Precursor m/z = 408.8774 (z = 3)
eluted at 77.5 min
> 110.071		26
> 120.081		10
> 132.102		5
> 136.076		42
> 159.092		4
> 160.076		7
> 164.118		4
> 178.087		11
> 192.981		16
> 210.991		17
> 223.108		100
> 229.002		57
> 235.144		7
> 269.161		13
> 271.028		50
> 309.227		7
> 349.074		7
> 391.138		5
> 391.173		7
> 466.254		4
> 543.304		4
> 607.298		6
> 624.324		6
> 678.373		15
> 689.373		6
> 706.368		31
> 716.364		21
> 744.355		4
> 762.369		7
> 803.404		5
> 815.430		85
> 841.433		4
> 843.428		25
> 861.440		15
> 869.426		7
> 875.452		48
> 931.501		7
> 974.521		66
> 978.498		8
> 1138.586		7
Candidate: SYVWRTYHL (99%)
Molecular formula: C59H81N15O14
Calculated monoisotopic mass: 1223.6087 Da
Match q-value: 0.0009
Measured neutral mass: 1223.610 Da
Residues the ladder does not order: S1-Y2, R5-Y7
Marked peaks: 132.102 [y1]; 269.161 [y2]; 689.373 [y5]; 875.452 [y6]; 974.521 [y7]; 223.108 [a2]; 543.304 [internal VWRT]; 607.298 [internal WRTY]; 110.071 [immonium H]; 136.076 [immonium Y]; 159.092 [immonium W]

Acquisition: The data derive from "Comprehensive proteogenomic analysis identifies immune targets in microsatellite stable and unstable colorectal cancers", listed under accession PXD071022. Taxonomy: Homo sapiens. Conditions of this sample: material: primary tumor tissue (large intestine); clinical group: colorectal adenocarcinoma; extract: HLA class I peptides (W6/32 immunoprecipitation). No enzymatic digestion preceded the measurement of these peptides. Run on Orbitrap Ascend.